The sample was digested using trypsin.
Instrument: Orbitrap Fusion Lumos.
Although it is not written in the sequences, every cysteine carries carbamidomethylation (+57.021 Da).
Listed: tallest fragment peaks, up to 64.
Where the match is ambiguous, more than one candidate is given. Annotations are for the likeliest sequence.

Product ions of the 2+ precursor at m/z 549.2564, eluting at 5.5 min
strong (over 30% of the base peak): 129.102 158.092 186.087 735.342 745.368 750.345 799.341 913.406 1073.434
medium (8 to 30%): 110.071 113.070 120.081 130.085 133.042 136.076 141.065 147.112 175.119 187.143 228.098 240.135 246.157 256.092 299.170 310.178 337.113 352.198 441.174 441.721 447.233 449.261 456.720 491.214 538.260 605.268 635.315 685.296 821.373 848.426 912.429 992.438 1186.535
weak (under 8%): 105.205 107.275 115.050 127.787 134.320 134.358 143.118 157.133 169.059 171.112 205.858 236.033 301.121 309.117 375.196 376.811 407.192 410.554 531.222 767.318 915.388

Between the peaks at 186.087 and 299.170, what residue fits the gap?
The match is leucine or isoleucine (L/I): gap 113.083, residue mass 113.084.

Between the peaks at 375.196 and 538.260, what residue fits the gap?
Peak-to-peak difference 163.064; matches tyrosine (Y), residue mass 163.063.

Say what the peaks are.
175.119 [y1 +R], 246.157 [y2 +A], 375.196 [y3 +E], 538.260 [y4 +Y], 685.296 [y5 +M(ox)], 799.341 [y6 +N], 912.429 [y7 +L], 456.720 [y7^2+], 186.087 [b2 +NA], 299.170 [b3 +L], 735.342 [y6-64], 848.426 [y7-64], 169.059 [b2-17], 158.092 [a2], 136.076 [Imm-Y]

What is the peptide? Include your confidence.
NALNM(ox)YEAR
Probability correct: 99%

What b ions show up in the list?
b2 and b3.

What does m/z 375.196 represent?
The peak at m/z 375.196 belongs to y3, i.e. the last 3 residues (EAR), charge 1+.

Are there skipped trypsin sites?
It has none.